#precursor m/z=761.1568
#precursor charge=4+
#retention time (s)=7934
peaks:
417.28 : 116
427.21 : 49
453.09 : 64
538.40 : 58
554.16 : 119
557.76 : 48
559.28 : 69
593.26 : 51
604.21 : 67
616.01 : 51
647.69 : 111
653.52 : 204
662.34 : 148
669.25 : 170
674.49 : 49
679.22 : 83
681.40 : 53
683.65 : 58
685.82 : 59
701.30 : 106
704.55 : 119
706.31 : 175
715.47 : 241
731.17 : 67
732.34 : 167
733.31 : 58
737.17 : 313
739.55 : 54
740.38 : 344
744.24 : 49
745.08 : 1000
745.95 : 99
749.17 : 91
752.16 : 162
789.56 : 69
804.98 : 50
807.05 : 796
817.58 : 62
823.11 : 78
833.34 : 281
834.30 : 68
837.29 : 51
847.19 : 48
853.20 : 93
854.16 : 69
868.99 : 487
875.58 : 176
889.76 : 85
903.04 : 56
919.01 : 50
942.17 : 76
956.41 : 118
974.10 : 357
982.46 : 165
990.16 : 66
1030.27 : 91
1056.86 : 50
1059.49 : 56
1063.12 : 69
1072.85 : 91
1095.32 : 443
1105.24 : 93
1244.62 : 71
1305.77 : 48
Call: (tmt)-LNFQTPGM(ox)ASHPPIPILELADHIER
ID confidence: secure
Chemical formula: C134[13C]4H218N35[15N]O39S; Monoisotopic mass: 3040.6007 Da; Cleavages seen: 14 of 24; Neutral mass: 3040.598 Da
Assignments: 417.28: y3 | 427.21: y7 2+ | 554.16: y4 | 604.21: b3 | 653.52: y11 2+ | 669.25: y5 | 715.47: b11 2+ or b4-NH3 | 732.34: b4 | 733.31: b4 M+1 | 737.17: y20 3+ | 740.38: y6 | 807.05: y14 2+ | 833.34: b5 | 834.30: b5 M+1 | 853.20: y7 | 868.99: b14 2+ | 875.58: y15 2+ | 919.01: y16 2+ | 974.10: b16 2+ | 982.46: y8 | 1095.32: y9 or b18 2+ | 1105.24: y20 2+ | 1244.62: b21 2+ | 1305.77: y11

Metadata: Sample source (organism): Mus musculus. Sample conditions: material: liver; strain: Collaborative Cross inbred strains (mixed); mixed: 10 Collaborative Cross mice of both sexes plus pooled reference channel. The protein sample was treated with trypsin for digestion. Instrument and fragmentation method: Orbitrap Fusion Lumos, CID. MS2 resolution: low (0.5 m/z tolerance).